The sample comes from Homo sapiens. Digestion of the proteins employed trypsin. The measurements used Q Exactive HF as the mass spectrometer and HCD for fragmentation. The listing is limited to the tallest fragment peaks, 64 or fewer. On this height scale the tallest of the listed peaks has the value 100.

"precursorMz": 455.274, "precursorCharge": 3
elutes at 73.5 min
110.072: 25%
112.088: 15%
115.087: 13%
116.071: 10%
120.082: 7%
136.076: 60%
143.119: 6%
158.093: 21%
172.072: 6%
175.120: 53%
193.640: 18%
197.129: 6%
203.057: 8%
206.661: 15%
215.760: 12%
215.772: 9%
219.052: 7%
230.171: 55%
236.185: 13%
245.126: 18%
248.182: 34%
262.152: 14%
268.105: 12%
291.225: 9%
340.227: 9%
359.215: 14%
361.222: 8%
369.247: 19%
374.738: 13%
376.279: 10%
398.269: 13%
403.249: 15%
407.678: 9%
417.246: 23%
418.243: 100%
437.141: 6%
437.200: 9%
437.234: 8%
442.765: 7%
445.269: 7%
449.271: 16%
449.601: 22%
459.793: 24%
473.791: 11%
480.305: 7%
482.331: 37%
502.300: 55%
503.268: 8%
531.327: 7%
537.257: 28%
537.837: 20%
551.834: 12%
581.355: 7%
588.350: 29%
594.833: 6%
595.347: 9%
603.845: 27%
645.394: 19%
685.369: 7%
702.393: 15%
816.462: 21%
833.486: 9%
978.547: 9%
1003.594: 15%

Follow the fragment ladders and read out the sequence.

At charge 3+, a precursor m/z of 455.274 gives a neutral mass of 1362.800 Da.

y series (read from the C-terminus; start 19.018, water plus a proton):
y1 175.120: +156.102 = R
y2 262.152: +87.032 = S
y3 361.222: +99.070 = V
y4 418.243: +57.021 = G
y5 531.327: +113.084 = L/I
y6 588.350: +57.023 = G
y7 702.393: +114.043 = N
y9 978.547: +276.154 = a gap that could be L/I + Y
Last y ion to whole peptide (MH+): 385.26 = R with the terminal +229.16

b ions read from the N-terminal end; the starting point is a proton (1.007):
b ion 833.486: +832.479 = an unresolved gap
b ion 1003.594: +170.108 = a gap that could be A + V, or G + L/I
Delta (MH+ - H2O - last b): 342.20 = an unresolved gap

These singly charged ions give only part of the sequence: (tmt)-R(276.154 Da)NGLGVSR. L stands for leucine or isoleucine, which have the same mass.

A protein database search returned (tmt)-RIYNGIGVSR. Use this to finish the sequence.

276.154 = IY (calculated 276.147)
Calculated mass 1362.793 Da; observed 1362.800 Da.

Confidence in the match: 99%
Fragment annotation: {"175.120": "y1 +R", "262.152": "y2 +S", "361.222": "y3 +V", "418.243": "y4 +G", "531.327": "y5 +I", "588.350": "y6 +G", "702.393": "y7 +N", "978.547": "y9 +IY", "193.640": "b1++ +(tmt)-R", "833.486": "b5", "417.246": "b5++", "473.791": "b6++ +I", "1003.594": "b7 +G", "502.300": "b7++", "551.834": "b8++ +V", "595.347": "b9++ +S", "158.093": "y1-NH3", "245.126": "y2-NH3", "685.369": "y7-NH3", "482.331": "b2-NH3", "645.394": "b3-NH3", "816.462": "b5-NH3", "449.271": "parent-H2O+++", "449.601": "parent-NH3+++", "172.072": "internal NG", "112.088": "immonium R-NH3", "136.076": "immonium Y", "230.171": "tag ion"}